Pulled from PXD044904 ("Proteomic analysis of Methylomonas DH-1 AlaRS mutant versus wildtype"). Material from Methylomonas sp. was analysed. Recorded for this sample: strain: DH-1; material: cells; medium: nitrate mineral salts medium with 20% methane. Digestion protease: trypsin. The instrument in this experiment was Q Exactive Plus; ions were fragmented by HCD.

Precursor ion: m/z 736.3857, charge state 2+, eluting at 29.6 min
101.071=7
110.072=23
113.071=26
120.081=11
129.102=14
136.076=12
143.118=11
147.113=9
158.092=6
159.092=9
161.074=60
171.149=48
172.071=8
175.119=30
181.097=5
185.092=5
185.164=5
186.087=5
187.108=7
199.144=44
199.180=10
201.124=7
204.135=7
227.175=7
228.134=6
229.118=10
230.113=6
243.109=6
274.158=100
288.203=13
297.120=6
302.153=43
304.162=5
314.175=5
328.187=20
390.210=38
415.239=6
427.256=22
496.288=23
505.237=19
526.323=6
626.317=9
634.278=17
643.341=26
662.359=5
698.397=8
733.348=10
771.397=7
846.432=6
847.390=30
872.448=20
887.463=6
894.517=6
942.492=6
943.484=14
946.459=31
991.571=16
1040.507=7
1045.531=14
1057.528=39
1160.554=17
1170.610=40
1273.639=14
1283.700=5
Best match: [Carbamidomethyl]-MLINATQPEELR, 80% or M[Carbamidomethyl]LINATQPEELR, 10%
Observed mass: 1470.757 Da
Matched peaks, assuming the first:
m/z 101.07: immonium Q
m/z 158.09: y1-NH3
m/z 161.07: a1
m/z 175.12: y1
m/z 186.09: NA internal
m/z 199.18: LI-CO internal
m/z 227.18: LI internal
m/z 228.13: IN internal
m/z 230.11: TQ internal
m/z 274.16: a2
m/z 288.20: y2
m/z 302.15: b2
m/z 415.24: b3
m/z 626.32: y5-NH3
m/z 643.34: y5
m/z 771.40: y6
m/z 872.45: y7
m/z 943.48: y8
m/z 1040.51: y9-NH3
m/z 1057.53: y9
m/z 1170.61: y10
m/z 1283.70: y11